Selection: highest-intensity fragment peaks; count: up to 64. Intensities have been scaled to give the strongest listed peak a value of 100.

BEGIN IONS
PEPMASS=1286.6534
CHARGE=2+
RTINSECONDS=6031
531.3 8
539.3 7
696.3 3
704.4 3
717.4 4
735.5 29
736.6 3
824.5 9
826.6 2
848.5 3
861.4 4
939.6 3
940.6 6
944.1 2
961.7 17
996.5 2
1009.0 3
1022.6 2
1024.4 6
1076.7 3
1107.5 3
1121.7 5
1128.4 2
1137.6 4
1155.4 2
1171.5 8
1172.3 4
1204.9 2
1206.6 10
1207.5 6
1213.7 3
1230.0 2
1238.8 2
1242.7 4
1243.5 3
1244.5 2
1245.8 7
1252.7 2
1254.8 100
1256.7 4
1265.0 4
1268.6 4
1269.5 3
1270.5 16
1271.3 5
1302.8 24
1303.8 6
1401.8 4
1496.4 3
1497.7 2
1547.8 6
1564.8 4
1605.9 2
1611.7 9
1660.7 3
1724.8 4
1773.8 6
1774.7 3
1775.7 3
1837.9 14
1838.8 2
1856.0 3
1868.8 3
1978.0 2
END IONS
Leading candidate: [+229.1629]-WDGEGSM[+15.9949]YVPEDLLPVYK[+229.1629]
Certainty: near certain
Modifications: a TMT 6/10/11-plex tag on the N-terminus, oxidation on M7 and a TMT 6/10/11-plex tag on K18; Formula: C113[13C]8H180N22[15N]2O35S; Calculated monoisotopic mass: 2571.2973 Da; Error: -2.0 ppm; Matched intensity: 40%; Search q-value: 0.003; Source protein: Pyridoxal kinase (PDXK, O00764); Position in protein: 120-137; Species: Homo sapiens
Peaks accounted for:
- y2, 539.3
- y4, 735.5
- y5, 848.5
- y6, 961.7
- y7, 1076.7
- y9, 1302.8
- y10, 1401.8
- y14, 1856.0
- b2, 531.3
- b4, 717.4
- b6, 861.4
- b8, 1171.5
- b9, 1270.5
- b12, 1611.7
- b13, 1724.8
- b14, 1837.9
- y11-NH3, 1547.8
- y4 13C, 736.6
- y9 13C, 1303.8
- b14 13C, 1838.8

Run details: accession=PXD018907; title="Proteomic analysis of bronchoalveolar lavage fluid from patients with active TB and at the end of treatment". Source organism: Homo sapiens. Sample conditions: material: bronchoalveolar lavage fluid supernatant; mixed groups: active TB pretreatment and end of treatment in one TMT set; extract: albumin and IgG depleted, C18 StageTip fractionated peptides; fraction: fraction 6. Digestion: trypsin. Fragmentation was carried out by CID, with Orbitrap Fusion Lumos as the instrument. The fragment scans are low resolution (about ±0.5 m/z).